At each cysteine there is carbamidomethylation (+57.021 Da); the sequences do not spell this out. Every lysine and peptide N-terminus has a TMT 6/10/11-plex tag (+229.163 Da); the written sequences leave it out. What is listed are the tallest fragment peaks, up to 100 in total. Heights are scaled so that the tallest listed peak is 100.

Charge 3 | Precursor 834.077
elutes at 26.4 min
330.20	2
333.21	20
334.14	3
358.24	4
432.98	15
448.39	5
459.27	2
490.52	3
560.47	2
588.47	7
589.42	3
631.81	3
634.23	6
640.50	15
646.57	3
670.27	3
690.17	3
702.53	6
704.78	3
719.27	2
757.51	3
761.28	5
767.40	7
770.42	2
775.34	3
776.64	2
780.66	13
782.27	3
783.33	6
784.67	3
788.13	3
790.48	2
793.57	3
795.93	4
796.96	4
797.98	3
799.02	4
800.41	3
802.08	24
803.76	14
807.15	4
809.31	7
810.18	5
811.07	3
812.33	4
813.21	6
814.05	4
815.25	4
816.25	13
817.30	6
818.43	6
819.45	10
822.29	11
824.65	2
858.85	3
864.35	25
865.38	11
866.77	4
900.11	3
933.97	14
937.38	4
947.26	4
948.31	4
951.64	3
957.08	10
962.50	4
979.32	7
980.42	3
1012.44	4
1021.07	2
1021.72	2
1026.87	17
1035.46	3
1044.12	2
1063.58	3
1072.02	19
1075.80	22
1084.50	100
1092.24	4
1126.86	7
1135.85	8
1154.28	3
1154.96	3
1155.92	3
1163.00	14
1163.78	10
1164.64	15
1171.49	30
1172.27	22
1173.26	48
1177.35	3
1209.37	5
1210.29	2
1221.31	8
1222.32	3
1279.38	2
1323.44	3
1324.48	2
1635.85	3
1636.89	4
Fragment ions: {"333.21": "y3", "634.23": "y6", "1279.38": "y9", "640.50": "y9^2", "704.78": "y10^2", "761.28": "y11^2", "957.08": "y14^2", "1072.02": "y16^2", "358.24": "b1", "459.27": "b2", "816.25": "b5", "979.32": "b6", "933.97": "b11^2", "1026.87": "b13^2", "1084.50": "b14^2", "330.20": "a1", "1075.80": "b14-18^2 or b14-17^2", "817.30": "b5 M+1", "980.42": "b6 M+1"}
Potential peptides: {"QTENNYLECQKGEDTGR": "99%"}
Modifications: only the fixed ones
Theoretical neutral mass: 2499.2066 Da
Explained intensity: 34%
Source protein: SH3 domain-containing protein 19 (SH3D19, Q5HYK7)
Residues: 447-463
Organism: Homo sapiens
Precursor neutral mass: 2499.209 Da

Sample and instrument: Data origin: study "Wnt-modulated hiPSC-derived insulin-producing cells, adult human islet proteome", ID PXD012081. Sample organism: Homo sapiens. Sample conditions: run type: fraction series; material: hiPSC-derived pancreatic endocrine cells and adult pancreatic islets (mixed in TMT pool); extract: basic pH reversed-phase peptide fraction. The protease here was trypsin. How were the spectra acquired? On Orbitrap Fusion, using CID. The fragment scans are low resolution (about ±0.5 m/z).